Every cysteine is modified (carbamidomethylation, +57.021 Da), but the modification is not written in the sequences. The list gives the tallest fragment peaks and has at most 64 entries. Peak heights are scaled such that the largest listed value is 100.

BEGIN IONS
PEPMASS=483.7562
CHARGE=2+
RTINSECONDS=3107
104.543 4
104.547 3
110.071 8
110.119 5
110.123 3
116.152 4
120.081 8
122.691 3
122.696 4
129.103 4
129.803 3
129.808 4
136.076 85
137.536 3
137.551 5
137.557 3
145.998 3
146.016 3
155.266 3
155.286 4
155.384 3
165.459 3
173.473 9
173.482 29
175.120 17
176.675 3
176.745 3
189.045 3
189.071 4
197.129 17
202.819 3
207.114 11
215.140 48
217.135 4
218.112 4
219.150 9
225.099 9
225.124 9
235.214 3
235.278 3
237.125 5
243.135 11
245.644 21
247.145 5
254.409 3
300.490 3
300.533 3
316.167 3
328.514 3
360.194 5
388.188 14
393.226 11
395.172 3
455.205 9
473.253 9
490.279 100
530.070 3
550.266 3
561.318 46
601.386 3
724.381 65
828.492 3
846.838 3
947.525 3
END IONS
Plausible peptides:
  ELYAPFAR, 0.99
Formula: C46H67N11O12
Calculated monoisotopic mass: 965.4971 Da
Mass error: +0.8 ppm
Identified fragments: Imm-F at 120.081 | Imm-Y at 136.076 | y1 at 175.120 | a2 at 215.140 | b2-H2O at 225.124 | b2 at 243.135 | y4²⁺ at 245.644 | int(APF) at 316.167 | b3-H2O at 388.188 | y3 at 393.226 | y4-NH3 at 473.253 | y4 at 490.279 | y5 at 561.318 | y6 at 724.381

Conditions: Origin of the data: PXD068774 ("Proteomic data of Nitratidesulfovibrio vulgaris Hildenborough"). Sampled organism(s): Nitratidesulfovibrio vulgaris str. Hildenborough. Conditions of this sample: strain: Hildenborough DSM 644; material: whole cell pellet; treatment: no sulfamethoxazole; dose: 0 µM; medium: hydrogen, acetate, sulfate; time: day 31, late stationary phase; extract: tryptic digest of crude extract. The protease used was trypsin. MS instrument: Orbitrap Fusion | fragmentation: HCD.